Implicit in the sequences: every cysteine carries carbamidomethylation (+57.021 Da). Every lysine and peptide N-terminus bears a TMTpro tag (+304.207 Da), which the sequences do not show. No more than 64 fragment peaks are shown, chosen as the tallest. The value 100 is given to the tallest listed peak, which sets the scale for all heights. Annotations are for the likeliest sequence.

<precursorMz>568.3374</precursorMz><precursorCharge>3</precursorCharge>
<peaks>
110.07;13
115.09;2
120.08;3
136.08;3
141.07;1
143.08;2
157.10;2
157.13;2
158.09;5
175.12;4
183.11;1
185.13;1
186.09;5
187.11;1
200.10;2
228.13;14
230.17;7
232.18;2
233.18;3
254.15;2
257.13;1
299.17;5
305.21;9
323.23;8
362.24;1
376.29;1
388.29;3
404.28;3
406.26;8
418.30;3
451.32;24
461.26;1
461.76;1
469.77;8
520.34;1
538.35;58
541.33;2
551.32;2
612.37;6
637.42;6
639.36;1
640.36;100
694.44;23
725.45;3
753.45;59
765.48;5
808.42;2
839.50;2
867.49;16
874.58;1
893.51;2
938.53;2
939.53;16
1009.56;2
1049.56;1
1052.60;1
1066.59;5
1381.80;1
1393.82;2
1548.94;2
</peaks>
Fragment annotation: {"115.09": "int. AA-CO", "136.08": "imm. Y", "143.08": "int. AA", "157.10": "int. GV", "157.13": "int. AL-CO", "158.09": "int. NA-CO", "185.13": "int. AL", "186.09": "int. NA", "187.11": "int. VS", "200.10": "int. AAG", "228.13": "int. LN", "257.13": "int. NAA", "299.17": "int. ALN", "305.21": "tag ion", "406.26": "b1", "451.32": "y1", "520.34": "y2-H2O", "538.35": "y2", "541.33": "a2", "551.32": "b2-H2O", "612.37": "a3", "637.42": "y3", "640.36": "b3", "694.44": "y4", "725.45": "a4", "753.45": "b4", "765.48": "y5", "839.50": "a5", "867.49": "b5", "938.53": "b6", "1009.56": "b7", "1049.56": "b8-NH3", "1066.59": "b8"}
Best match: TYALNAAGVSK - 0.99
Modified residues: only the fixed ones | Formula: C64[13C]14H129N15[15N]4O22 | Calculated monoisotopic mass: 1701.9911 Da | Precursor mass error: -0.4 ppm | Matched intensity: 80% | Backbone bonds with an ion: 9 of 10 | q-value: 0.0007 | Residues the ladder does not order: Y2-A3

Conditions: The specimen is from Homo sapiens. Digestion: trypsin. Analysis was carried out on Q Exactive HF-X. The peak lists were processed by MaxQuant, which moves fragments of known charge to their 1+ m/z.